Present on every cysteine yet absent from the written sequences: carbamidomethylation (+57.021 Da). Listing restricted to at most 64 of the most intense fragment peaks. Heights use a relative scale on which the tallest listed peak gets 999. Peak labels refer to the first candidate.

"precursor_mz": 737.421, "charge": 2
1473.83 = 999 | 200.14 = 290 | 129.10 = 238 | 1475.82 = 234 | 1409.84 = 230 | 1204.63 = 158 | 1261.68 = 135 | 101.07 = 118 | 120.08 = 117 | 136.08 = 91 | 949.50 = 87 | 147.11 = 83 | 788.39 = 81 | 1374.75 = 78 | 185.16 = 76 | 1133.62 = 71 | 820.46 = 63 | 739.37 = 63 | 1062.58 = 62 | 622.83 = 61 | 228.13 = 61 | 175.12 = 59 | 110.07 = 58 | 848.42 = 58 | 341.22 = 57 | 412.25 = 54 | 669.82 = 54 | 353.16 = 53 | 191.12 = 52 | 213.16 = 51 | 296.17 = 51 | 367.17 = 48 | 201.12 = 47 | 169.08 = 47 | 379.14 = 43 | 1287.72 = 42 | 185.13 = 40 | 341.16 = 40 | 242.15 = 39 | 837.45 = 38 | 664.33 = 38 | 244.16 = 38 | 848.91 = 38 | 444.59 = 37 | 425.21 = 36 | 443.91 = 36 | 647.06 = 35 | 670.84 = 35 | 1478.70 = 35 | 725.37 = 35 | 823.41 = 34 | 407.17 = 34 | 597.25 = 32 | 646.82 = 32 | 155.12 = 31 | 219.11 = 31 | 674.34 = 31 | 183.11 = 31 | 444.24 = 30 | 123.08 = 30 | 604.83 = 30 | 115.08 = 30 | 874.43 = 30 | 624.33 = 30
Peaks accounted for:
Imm-Q: 101.07
y1-H2O: 129.10
y1: 147.11
a2: 185.16
b2: 213.16
b3: 341.22
b4: 412.25
y11-NH3++: 622.83
y7: 820.46
y8: 949.50
y9: 1062.58
y10: 1133.62
y11: 1261.68
y12: 1374.75
p: 1473.83
Rank 1: VLQALEGLKM[Oxidation]VEK, 0.99
Modifications: oxidation on M10; Share of listed intensity explained: 44%; Cleavages seen: 7 of 12; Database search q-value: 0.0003; Measured neutral mass: 1472.827 Da; Stretches of unproven order: G7-E12

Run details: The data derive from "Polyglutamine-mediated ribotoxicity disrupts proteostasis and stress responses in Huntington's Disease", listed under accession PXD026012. Organisms in this study: Homo sapiens and Mus musculus. Sample details: method: HCD, Orbitrap MS/MS peak list (MaxQuant). Enzyme: trypsin. The peak lists were processed by MaxQuant, which moves fragments of known charge to their 1+ m/z.